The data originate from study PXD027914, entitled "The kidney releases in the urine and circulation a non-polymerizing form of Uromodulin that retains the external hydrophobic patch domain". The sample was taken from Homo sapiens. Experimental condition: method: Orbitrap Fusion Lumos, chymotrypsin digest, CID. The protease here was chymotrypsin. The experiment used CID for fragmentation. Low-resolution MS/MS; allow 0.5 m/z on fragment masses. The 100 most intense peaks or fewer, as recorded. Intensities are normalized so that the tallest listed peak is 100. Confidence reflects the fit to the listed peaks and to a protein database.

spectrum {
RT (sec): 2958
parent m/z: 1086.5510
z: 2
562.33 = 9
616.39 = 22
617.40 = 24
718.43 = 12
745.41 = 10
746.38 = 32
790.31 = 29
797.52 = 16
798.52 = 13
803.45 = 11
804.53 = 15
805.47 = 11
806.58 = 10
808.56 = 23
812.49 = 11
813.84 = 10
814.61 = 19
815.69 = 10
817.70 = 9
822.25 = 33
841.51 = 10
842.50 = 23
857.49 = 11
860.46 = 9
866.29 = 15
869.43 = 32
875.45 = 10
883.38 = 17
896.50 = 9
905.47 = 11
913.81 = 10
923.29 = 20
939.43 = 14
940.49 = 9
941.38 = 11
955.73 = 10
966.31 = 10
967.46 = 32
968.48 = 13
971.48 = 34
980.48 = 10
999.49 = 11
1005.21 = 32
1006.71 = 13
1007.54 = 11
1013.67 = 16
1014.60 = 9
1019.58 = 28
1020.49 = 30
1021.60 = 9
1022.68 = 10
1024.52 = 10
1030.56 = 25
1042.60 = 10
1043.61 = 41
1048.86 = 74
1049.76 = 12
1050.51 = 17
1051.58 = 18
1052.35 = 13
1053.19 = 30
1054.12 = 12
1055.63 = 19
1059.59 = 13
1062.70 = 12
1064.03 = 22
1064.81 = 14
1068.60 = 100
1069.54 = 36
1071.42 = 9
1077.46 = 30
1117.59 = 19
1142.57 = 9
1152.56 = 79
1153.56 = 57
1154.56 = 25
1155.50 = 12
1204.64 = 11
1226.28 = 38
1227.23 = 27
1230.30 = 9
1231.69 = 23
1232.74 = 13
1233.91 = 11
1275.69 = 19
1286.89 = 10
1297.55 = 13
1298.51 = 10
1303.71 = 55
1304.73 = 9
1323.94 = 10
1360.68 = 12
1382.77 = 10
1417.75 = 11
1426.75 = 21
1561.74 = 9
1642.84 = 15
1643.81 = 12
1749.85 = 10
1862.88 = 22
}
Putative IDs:
  SSSSGRAIGGGLSSVGGGSSTIKY, probability 0.99
Chemical formula: C89H150N28O35
Theoretical neutral mass: 2171.0818 Da
Matched intensity: 23%
Backbone bonds with an ion: 14 of 23
Precursor neutral mass: 2171.087 Da
Order not shown by the fragments: S3-R6, A7-I8, G11-L12, G18-S19, S20-T21, K23-Y24
Annotated peaks: 562.33 [b(6)] | 616.39 [b(7)-17] | 718.43 [a(8)] | 746.38 [b(8)] | 803.45 [b(9)] | 812.49 [y(8)] | 842.50 [b(10)-18] | 860.46 [b(10)] | 869.43 [y(9)] | 999.49 [y(22)^2] | 1030.56 [b(12)] | 1055.63 [y(11)] | 1077.46 [precursor-18^2] | 1117.59 [b(13)] | 1142.57 [y(12)] | 1204.64 [b(14)] | 1303.71 [b(15)] | 1304.73 [b(15) M+1] | 1360.68 [b(16)] | 1417.75 [b(17)] | 1426.75 [y(16)] | 1561.74 [b(19)] | 1749.85 [b(21)] | 1862.88 [b(22)]